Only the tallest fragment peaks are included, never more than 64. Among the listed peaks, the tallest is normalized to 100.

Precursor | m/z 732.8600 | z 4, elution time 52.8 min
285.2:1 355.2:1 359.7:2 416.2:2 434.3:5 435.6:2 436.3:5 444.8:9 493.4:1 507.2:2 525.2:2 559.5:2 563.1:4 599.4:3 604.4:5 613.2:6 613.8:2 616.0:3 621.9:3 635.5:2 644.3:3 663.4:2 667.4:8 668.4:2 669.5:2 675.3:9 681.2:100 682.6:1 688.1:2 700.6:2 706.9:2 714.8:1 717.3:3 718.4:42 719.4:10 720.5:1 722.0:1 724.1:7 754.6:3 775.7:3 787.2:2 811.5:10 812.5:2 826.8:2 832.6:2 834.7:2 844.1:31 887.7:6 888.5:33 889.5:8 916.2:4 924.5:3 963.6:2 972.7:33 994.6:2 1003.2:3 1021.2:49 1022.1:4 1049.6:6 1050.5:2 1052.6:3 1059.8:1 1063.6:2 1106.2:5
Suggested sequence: (tmt)-GFP(ox)GNP(ox)GPP(ox)GSP(ox)GAAGHQGAIGSP(ox)GPAGPR
Est. probability: 0.65
Observed mass: 2927.411 Da
Interpreted peaks: b2 434.3, b7(2+) 444.8, b4 604.4, y7 667.4, y7 iso1 668.4, y23-H2O(3+) 675.3, y23(3+) 681.2, b5 718.4, b5 iso1 719.4, y9 811.5, y9 iso1 812.5, y19(2+) 844.1, y20(2+) 887.7, b7 888.5, b7 iso1 889.5, y21(2+) 916.2, y10 924.5, y22(2+) 972.7, b20(2+) 1003.2, y23(2+) 1021.2, y24(2+) 1049.6, y12 1052.6, y25(2+) 1106.2

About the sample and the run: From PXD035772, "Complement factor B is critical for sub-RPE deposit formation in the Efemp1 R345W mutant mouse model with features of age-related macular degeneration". organism=Mus musculus. The digesting enzyme was trypsin. Data were collected with CID fragmentation on Orbitrap Fusion Lumos. The fragment scans are low resolution (about ±0.5 m/z).